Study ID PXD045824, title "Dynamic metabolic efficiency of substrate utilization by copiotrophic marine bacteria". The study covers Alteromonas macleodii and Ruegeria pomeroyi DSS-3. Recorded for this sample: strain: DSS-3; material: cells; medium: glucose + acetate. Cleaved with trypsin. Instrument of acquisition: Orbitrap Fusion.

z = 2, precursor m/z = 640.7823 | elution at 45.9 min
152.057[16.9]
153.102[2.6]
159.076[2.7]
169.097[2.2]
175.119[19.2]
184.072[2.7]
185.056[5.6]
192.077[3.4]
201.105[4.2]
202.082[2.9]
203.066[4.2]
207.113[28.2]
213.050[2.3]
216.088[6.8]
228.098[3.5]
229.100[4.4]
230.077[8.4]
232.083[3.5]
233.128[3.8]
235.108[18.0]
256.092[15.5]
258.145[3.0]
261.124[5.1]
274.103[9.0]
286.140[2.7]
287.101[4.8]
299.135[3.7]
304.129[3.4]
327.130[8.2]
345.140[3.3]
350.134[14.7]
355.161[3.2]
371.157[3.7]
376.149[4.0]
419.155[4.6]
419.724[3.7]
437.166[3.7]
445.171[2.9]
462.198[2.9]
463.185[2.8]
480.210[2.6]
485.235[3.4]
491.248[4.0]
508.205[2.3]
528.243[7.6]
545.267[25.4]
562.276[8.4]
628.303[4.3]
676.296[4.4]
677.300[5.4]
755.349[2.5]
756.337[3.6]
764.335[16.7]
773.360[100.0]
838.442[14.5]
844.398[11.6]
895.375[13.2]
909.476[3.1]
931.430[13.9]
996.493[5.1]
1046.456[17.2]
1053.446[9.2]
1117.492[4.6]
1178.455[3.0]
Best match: YADSAPMPASDR
P(correct): 0.99
Competing matches: none
Modifications: none | Calculated monoisotopic mass: 1279.5503 Da | Matched intensity: 62% | Source protein: Aminotransferase, DegT/DnrJ/EryC1/StrS family (SPO2795, Q5LPQ3) | Protein's organism: Ruegeria pomeroyi
What each peak is:
152.057[16.9] (none)
153.102[2.6] (none)
159.076[2.7] (SA internal)
169.097[2.2] (AP internal)
175.119[19.2] (y1)
184.072[2.7] (none)
185.056[5.6] (DS-H2O internal)
192.077[3.4] (none)
201.105[4.2] (PM-CO internal)
202.082[2.9] (none)
203.066[4.2] (DS internal)
207.113[28.2] (a2)
213.050[2.3] (none)
216.088[6.8] (none)
228.098[3.5] (none)
229.100[4.4] (PM internal)
230.077[8.4] (none)
232.083[3.5] (none)
233.128[3.8] (none)
235.108[18.0] (b2)
256.092[15.5] (ADS-H2O internal)
258.145[3.0] (none)
261.124[5.1] (none)
274.103[9.0] (ADS internal)
286.140[2.7] (none)
287.101[4.8] (none)
299.135[3.7] (none)
304.129[3.4] (none)
327.130[8.2] (none)
345.140[3.3] (ADSA internal)
350.134[14.7] (b3)
355.161[3.2] (none)
371.157[3.7] (DSAP internal)
376.149[4.0] (none)
419.155[4.6] (b4-H2O)
419.724[3.7] (none)
437.166[3.7] (b4)
445.171[2.9] (none)
462.198[2.9] (none)
463.185[2.8] (none)
480.210[2.6] (a5)
485.235[3.4] (none)
491.248[4.0] (none)
508.205[2.3] (b5)
528.243[7.6] (y5-NH3)
545.267[25.4] (y5)
562.276[8.4] (none)
628.303[4.3] (none)
676.296[4.4] (none)
677.300[5.4] (none)
755.349[2.5] (y7-H2O)
756.337[3.6] (y7-NH3)
764.335[16.7] (none)
773.360[100.0] (y7)
838.442[14.5] (none)
844.398[11.6] (y8)
895.375[13.2] (none)
909.476[3.1] (none)
931.430[13.9] (y9)
996.493[5.1] (none)
1046.456[17.2] (y10)
1053.446[9.2] (none)
1117.492[4.6] (y11)
1178.455[3.0] (none)
Likely interfering peptide: NDGTMSDC[Carbamidomethyl]LNR, charge 2, m/z 641.76; its peaks: 230.077 is b2 | 287.101 is b3 | 562.276 is y4 | 677.300 is y5 | 764.335 is y6 | 895.375 is y7 | 1053.446 is y9